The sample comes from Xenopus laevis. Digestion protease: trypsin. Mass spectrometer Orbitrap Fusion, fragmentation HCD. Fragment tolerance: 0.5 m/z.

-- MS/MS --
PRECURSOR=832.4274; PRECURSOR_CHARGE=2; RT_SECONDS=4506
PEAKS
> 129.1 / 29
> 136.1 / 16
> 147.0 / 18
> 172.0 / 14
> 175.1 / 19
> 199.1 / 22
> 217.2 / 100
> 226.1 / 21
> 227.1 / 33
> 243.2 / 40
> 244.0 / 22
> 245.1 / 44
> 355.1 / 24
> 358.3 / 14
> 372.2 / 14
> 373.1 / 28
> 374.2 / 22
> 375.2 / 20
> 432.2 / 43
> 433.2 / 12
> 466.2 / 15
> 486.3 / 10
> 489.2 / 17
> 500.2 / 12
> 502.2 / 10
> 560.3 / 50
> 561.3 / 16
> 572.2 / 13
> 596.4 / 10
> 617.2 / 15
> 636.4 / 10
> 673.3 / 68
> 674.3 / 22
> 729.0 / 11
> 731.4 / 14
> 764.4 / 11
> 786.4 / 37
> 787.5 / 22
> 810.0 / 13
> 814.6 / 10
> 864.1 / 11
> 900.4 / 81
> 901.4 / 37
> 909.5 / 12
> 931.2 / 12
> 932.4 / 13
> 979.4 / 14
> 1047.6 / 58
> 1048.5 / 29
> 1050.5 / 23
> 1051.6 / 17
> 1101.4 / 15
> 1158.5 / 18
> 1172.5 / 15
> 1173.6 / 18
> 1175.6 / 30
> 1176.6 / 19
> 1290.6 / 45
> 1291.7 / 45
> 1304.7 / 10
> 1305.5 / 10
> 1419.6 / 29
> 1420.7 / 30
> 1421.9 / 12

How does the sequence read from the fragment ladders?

For the precursor at m/z 832.4274 in charge state 2+, the neutral mass is 1662.840 Da.

y series, read from the C-terminus, starting from water plus a proton (19.018):
y1 175.1: +156.1 = R
y3 375.2: +200.1 = a gap, perhaps A + E, or C + P, or L/I + S, or T + V
y4 432.2: +57.0 = G
y5 560.3: +128.1 = K/Q
y6 673.3: +113.0 = L/I
y7 786.4: +113.1 = L/I
y8 900.4: +114.0 = N
y9 1047.6: +147.2 = F
y10 1175.6: +128.0 = K/Q
y11 1290.6: +115.0 = D
y12 1419.6: +129.0 = E
Remaining mass between the last y ion and MH+: 244.2 = a gap, perhaps D + E, or F + P, or L/I + M, or M(+15.99) + P

Reading the b ions from the N-terminus, with a proton (1.007) as the start:
b2 245.1: +244.1 = a gap, perhaps D + E, or F + P, or L/I + M, or M(+15.99) + P
b3 374.2: +129.1 = E
b4 489.2: +115.0 = D
b5 617.2: +128.0 = K/Q
b6 764.4: +147.2 = F

The steps fix [244.1 Da]ED(K/Q)FNLL(K/Q)G[200.1 Da]R, where a mass stands for residues that they leave open. L is written for L/I.

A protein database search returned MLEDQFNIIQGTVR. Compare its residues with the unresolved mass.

The gap of 244.1 is ML, calculated 244.125.
The gap of 200.1 is TV, calculated 200.116.
Its calculated mass is 1662.840 Da, and the precursor gives 1662.840.

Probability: 99%
Explained peaks:
- 175.1: y1
- 217.2: a2
- 227.1: b2-18
- 245.1: b2
- 358.3: y3-17
- 374.2: b3
- 375.2: y3
- 432.2: y4
- 433.2: y4 isotope
- 489.2: b4
- 560.3: y5
- 561.3: y5 isotope
- 617.2: b5
- 673.3: y6
- 674.3: y6 isotope
- 764.4: b6
- 786.4: y7
- 787.5: y7 isotope
- 900.4: y8
- 901.4: y8 isotope
- 1047.6: y9
- 1048.5: y9 isotope
- 1158.5: y10-17
- 1175.6: y10
- 1176.6: y10 isotope
- 1290.6: y11
- 1291.7: y11 isotope
- 1419.6: y12
- 1420.7: y12 isotope